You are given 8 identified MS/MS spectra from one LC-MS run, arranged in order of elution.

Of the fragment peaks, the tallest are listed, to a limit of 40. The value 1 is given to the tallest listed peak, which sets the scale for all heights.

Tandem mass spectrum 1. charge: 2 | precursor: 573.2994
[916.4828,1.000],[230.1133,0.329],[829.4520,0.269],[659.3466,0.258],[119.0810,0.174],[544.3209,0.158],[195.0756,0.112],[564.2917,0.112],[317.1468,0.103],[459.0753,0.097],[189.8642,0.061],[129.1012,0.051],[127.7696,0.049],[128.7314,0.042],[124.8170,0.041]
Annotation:
m/z 230.1133: b2
m/z 317.1468: b3
m/z 544.3209: y4
m/z 564.2917: prec-H2O 2+
m/z 659.3466: y5
m/z 829.4520: y7
m/z 916.4828: y8
Shortlist:
  TQSGLDLQQR (high)
Calculated mass: 1144.5836 Da
Explained intensity: 78%
Backbone bonds with an ion: 4 of 9
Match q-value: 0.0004
Stretches of unproven order: T1-Q2, G4-L5, L7-R10

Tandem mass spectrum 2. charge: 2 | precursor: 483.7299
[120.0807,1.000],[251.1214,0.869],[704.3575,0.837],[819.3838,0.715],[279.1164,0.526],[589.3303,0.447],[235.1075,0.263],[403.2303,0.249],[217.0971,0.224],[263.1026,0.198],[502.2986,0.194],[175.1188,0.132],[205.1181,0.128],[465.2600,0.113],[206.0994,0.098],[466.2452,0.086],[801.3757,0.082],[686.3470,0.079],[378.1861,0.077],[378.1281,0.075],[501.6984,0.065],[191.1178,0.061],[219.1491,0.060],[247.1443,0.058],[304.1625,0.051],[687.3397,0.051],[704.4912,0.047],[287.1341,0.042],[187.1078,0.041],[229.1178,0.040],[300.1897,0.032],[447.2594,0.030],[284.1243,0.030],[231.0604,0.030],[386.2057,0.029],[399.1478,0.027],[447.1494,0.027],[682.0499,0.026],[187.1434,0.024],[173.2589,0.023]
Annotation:
m/z 120.0807: imm F
m/z 175.1188: y1
m/z 187.1078: int SV
m/z 229.1178: int VE
m/z 231.0604: int DD
m/z 235.1075: a2
m/z 263.1026: b2
m/z 287.1341: y2-NH3
m/z 304.1625: y2
m/z 378.1281: b3
m/z 386.2057: y3-NH3
m/z 403.2303: y3
m/z 447.1494: b4-H2O
m/z 502.2986: y4
m/z 589.3303: y5
m/z 686.3470: y6-H2O
m/z 704.3575: y6
m/z 801.3757: y7-H2O
m/z 819.3838: y7
Shortlist:
  FDDSVVER (very high)
Calculated mass: 965.4454 Da
Explained intensity: 63%
Backbone bonds with an ion: 7 of 7
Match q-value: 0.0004
Stretches of unproven order: none

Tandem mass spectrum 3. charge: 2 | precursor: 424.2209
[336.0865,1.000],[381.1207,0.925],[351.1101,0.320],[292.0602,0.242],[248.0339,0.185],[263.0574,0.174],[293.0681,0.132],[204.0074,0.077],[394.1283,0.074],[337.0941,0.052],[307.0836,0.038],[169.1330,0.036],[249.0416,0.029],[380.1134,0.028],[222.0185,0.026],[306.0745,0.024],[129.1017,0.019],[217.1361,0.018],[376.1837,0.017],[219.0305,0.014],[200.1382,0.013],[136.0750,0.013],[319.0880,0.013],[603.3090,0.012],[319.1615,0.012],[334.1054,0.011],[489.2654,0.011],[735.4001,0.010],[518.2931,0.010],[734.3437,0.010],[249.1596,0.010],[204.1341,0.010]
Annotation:
m/z 129.1017: y1-H2O
m/z 200.1382: a2
m/z 489.2654: y4
m/z 734.3437: y6
Shortlist:
  LNMDNLK (high)
Calculated mass: 846.4269 Da
Explained intensity: 1%
Backbone bonds with an ion: 2 of 6
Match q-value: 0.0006
Stretches of unproven order: N2-M3, D4-K7

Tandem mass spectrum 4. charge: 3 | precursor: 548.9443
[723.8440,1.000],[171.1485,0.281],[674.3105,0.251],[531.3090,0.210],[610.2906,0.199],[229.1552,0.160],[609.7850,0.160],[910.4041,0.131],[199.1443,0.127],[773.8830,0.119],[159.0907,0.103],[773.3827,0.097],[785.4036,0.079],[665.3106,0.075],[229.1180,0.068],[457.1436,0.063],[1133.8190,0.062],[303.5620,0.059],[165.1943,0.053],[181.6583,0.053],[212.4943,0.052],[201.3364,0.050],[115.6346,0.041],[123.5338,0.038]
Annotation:
m/z 171.1485: a2
m/z 199.1443: b2
m/z 229.1180: int VE
m/z 609.7850: y10 2+
m/z 610.2906: y10 2+ iso1
m/z 665.3106: y11-H2O 2+
m/z 674.3105: y11 2+
m/z 723.8440: y12 2+
m/z 773.3827: y13 2+
m/z 773.8830: y13 2+ iso1
Shortlist:
  VVVEVEQEDADTRR (high)
Calculated mass: 1643.8115 Da
Explained intensity: 67%
Backbone bonds with an ion: 4 of 13
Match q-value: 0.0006
Stretches of unproven order: V5-R14

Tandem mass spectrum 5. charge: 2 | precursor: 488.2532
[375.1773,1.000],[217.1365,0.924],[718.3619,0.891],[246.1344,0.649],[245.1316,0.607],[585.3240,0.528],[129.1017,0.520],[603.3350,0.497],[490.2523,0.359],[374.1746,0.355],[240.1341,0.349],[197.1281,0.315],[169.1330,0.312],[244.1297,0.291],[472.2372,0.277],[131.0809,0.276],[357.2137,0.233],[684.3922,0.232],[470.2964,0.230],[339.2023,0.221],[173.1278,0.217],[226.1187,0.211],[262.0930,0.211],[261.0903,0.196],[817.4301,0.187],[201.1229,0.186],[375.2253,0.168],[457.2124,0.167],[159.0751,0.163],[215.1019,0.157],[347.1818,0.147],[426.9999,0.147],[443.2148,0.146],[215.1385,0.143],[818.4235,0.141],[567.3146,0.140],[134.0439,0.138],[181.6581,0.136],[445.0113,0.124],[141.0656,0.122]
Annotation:
m/z 129.1017: y1-H2O
m/z 240.1341: b2-H2O
m/z 244.1297: y2-H2O
m/z 357.2137: y3-H2O
m/z 375.2253: y3
m/z 472.2372: y4-H2O
m/z 490.2523: y4
m/z 585.3240: y5-H2O
m/z 603.3350: y5
m/z 718.3619: y6
Shortlist:
  KEDLDLDK (very high)
Calculated mass: 974.4920 Da
Explained intensity: 33%
Backbone bonds with an ion: 4 of 7
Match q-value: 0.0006
Stretches of unproven order: K1-E2, L6-K8

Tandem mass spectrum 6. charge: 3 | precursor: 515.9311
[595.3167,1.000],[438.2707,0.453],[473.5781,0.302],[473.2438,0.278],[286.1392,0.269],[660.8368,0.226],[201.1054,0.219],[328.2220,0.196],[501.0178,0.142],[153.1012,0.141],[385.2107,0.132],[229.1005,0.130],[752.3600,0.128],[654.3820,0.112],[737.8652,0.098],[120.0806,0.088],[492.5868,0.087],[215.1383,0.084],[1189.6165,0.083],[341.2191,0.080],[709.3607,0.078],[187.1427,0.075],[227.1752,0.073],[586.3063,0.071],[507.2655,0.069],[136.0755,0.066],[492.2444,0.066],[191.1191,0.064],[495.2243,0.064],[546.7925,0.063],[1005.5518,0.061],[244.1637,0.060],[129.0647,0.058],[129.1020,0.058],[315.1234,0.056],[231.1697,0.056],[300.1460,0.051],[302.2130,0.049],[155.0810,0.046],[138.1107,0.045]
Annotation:
m/z 120.0806: imm F
m/z 129.0647: b2
m/z 129.1020: y1-H2O
m/z 136.0755: imm Y
m/z 155.0810: int GP
m/z 201.1054: int PM-CO
m/z 229.1005: int PM
m/z 244.1637: y2
m/z 341.2191: y3
m/z 438.2707: y4
m/z 473.2438: y12 3+
m/z 473.5781: y12 3+ iso1
m/z 495.2243: int PSFY
m/z 546.7925: y9 2+
m/z 586.3063: y10-H2O 2+
m/z 595.3167: y10 2+
m/z 660.8368: y11 2+
m/z 709.3607: y12 2+
m/z 737.8652: y13 2+
m/z 752.3600: int PSFYKE
m/z 1005.5518: y8
m/z 1189.6165: y10
Shortlist:
  AGPMPSFYKEPPPK (very high)
Calculated mass: 1544.7697 Da
Explained intensity: 68%
Backbone bonds with an ion: 9 of 13
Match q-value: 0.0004
Stretches of unproven order: F7-E10, P13-K14

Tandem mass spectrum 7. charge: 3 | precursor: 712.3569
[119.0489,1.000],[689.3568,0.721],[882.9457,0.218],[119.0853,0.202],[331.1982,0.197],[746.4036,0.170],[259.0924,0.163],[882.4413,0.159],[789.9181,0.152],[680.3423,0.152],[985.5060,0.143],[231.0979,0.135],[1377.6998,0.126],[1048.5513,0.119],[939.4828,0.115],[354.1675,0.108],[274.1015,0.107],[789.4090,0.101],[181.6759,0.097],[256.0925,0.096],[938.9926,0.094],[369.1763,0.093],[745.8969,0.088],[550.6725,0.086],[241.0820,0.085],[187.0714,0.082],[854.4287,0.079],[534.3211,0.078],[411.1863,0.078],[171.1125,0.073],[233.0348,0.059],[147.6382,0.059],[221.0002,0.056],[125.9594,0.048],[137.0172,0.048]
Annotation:
m/z 171.1125: int LG
m/z 187.0714: int GE
m/z 231.0979: a2
m/z 241.0820: b2-H2O
m/z 256.0925: int GES-H2O
m/z 259.0924: b2
m/z 274.1015: int GES
m/z 331.1982: y3
m/z 354.1675: b3-H2O
m/z 411.1863: b4-H2O
m/z 680.3423: y13-H2O 2+
m/z 689.3568: y13 2+
m/z 745.8969: y14 2+
m/z 789.4090: y15 2+
m/z 882.4413: y17 2+
m/z 882.9457: y17 2+ iso1
m/z 938.9926: y18 2+
m/z 1048.5513: y10
m/z 1377.6998: y13
Shortlist:
  EELGESLPTMTTTTNAKPSK (high)
Calculated mass: 2134.0464 Da
Explained intensity: 54%
Backbone bonds with an ion: 7 of 19
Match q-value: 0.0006
Stretches of unproven order: G4-E5, P8-M10, T11-K17, P18-K20

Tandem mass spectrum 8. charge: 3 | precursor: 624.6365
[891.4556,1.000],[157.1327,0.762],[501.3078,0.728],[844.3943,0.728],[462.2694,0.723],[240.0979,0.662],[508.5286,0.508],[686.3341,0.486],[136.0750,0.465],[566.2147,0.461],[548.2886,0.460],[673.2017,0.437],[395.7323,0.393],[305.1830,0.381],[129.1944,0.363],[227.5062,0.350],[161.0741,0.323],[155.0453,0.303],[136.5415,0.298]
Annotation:
m/z 157.1327: a2
m/z 305.1830: y3
m/z 501.3078: y5
m/z 686.3341: y12 2+
m/z 844.3943: b8
m/z 891.4556: y8
Shortlist:
  AIGMQVEDHQFDPVASK (high)
Calculated mass: 1870.8883 Da
Explained intensity: 42%
Backbone bonds with an ion: 5 of 16
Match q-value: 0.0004
Stretches of unproven order: A1-Q5, V6-D8, Q10-D12, P13-V14, A15-K17

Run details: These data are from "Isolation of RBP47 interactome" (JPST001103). The sample derives from Arabidopsis thaliana. Experimental condition: material: leaf; extract: anti-GFP immunoprecipitate, on-bead tryptic digest. The proteins underwent trypsin digestion. Mass spectrometer: LTQ Orbitrap.